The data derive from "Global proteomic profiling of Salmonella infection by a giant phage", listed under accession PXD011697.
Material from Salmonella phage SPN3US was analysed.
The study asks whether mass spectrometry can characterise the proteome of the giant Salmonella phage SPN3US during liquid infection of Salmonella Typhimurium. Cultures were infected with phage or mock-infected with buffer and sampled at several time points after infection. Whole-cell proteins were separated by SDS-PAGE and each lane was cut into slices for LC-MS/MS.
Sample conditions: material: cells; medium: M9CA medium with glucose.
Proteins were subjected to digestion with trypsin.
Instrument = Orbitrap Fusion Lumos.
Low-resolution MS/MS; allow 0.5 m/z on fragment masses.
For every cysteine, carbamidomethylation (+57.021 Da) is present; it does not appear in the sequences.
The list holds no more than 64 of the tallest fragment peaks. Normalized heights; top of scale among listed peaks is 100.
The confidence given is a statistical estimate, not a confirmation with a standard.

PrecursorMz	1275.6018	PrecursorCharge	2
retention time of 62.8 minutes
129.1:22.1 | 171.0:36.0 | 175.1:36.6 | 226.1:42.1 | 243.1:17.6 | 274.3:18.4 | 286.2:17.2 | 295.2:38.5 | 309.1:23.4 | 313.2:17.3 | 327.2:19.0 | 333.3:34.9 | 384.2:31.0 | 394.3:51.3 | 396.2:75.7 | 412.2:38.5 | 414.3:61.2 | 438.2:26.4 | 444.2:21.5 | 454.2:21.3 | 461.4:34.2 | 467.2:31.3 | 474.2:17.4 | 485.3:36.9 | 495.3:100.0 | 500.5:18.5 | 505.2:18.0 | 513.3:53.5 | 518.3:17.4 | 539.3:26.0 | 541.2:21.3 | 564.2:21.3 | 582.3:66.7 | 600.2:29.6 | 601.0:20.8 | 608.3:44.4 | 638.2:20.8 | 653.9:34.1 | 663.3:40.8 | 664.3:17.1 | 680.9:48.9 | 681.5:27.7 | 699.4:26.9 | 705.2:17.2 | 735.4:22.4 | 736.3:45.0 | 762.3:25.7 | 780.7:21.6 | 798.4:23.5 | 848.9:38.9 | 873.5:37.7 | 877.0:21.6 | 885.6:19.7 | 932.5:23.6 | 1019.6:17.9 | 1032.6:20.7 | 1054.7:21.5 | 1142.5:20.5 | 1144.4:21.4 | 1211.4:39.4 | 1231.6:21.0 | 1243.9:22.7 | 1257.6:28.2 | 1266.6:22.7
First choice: TPQSVSVVTNEEM(ox)QMHQFQSVK
ID confidence: 65%
Other candidates: TPQSVSVVTNEEMQM(ox)HQFQSVK (35%)
Observed mass: 2549.189 Da
Identified fragments for the first candidate:
mz,ion
333.3,y3
461.4,y4
608.3,y5
736.3,y6
873.5,y7
705.2,y11^2
877.0,y14^2
1019.6,y17^2
327.2,b3
414.3,b4
513.3,b5
600.2,b6
699.4,b7
798.4,b8
1142.5,b11
129.1,y1-18
444.2,y4-17
309.1,b3-18
396.2,b4-18
495.3,b5-18
582.3,b6-18
681.5,b7-18
171.0,a2
485.3,a5
1266.6,precursor-18^2